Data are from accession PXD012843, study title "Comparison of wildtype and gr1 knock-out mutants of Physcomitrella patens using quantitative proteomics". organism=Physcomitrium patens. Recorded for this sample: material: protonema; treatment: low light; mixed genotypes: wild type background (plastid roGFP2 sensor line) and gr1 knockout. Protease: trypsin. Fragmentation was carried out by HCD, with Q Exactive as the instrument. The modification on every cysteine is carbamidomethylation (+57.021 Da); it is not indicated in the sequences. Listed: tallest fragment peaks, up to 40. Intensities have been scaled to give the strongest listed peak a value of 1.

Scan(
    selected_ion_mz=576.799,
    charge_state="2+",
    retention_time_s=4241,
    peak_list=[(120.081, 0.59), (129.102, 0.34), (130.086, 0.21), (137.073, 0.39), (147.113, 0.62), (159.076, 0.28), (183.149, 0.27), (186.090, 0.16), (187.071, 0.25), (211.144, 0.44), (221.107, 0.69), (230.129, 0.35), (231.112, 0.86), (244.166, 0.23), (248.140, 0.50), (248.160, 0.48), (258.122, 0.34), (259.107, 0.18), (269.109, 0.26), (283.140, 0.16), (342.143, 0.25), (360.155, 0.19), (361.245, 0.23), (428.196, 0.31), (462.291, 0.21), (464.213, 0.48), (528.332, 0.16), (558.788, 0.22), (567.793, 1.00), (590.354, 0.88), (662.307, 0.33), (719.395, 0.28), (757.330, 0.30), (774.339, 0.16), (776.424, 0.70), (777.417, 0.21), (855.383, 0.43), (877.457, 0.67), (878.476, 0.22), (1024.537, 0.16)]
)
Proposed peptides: {"QFTGEGATLTK": "very strong"}
Theoretical neutral mass: 1151.5823 Da; Bonds covered: 9 of 10; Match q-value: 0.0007; Protein match: Uncharacterized protein (PHYPA_011735, A0A2K1K7T6); Residues: 81-91; Species: Physcomitrium patens; Neutral mass: 1151.583 Da; Residues the ladder does not order: G6-A7
Assignments: imm(F) (120.081); y1-H2O (129.102); y1-NH3 (130.086); y1 (147.113); int TG (159.076); int GE (187.071); a2 (248.140); y2 (248.160); b2-H2O (258.122); b2-NH3 (259.107); b3-NH3 (360.155); y3 (361.245); y4 (462.291); parent-H2O(2+) (567.793); y6 (590.354); y7 (719.395); b8-H2O (774.339); y8 (776.424); y9 (877.457); y10 (1024.537)